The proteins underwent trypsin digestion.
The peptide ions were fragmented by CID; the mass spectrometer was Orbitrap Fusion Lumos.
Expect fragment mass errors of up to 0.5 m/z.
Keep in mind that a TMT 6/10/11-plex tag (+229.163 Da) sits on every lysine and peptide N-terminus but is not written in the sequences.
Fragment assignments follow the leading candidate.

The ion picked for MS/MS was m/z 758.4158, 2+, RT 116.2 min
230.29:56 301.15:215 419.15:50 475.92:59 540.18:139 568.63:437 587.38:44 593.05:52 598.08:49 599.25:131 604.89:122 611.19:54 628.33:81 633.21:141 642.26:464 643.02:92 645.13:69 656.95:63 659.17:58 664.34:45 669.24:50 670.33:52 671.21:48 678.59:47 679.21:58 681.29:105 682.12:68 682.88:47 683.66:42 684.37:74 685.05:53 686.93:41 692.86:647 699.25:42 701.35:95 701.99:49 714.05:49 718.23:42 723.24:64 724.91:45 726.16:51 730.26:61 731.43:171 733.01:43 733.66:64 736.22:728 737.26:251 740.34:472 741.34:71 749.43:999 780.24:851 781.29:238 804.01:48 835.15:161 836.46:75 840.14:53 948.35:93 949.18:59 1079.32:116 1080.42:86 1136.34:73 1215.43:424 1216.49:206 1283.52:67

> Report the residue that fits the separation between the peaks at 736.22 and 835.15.
A difference of 98.93 is observed; it matches valine (V), residue mass 99.07.

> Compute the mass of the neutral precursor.
1514.817 Da, found by subtracting 1.00728 from the m/z and multiplying the difference by 2.

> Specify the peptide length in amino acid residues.
A total of 12 residues.

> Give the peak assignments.
ion	m/z
y7	736.22
y8 +V	835.15
y11 +PPW	1215.43
b1 +A	301.15
b4 +PPW	681.29
b5 +V	780.24
b7 +PA	948.35
b8 +M	1079.32
b9 +G	1136.34
b10 +F	1283.52
y4-18	419.15
y7-18	718.23
precursor-18^2	749.43
y7 iso1	737.26
b5 iso1	781.29
b7 iso1	949.18
b8 iso1	1080.42
y11 iso1	1216.49

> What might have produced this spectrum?
- APPWVPAMGFTL, confident, 99%

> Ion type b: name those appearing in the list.
b1, b4, b5, b7, b8, b9 and b10.

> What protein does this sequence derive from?
Translocator protein (TSPO, P30536), residues 2 to 13.

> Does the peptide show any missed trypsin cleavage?
Zero.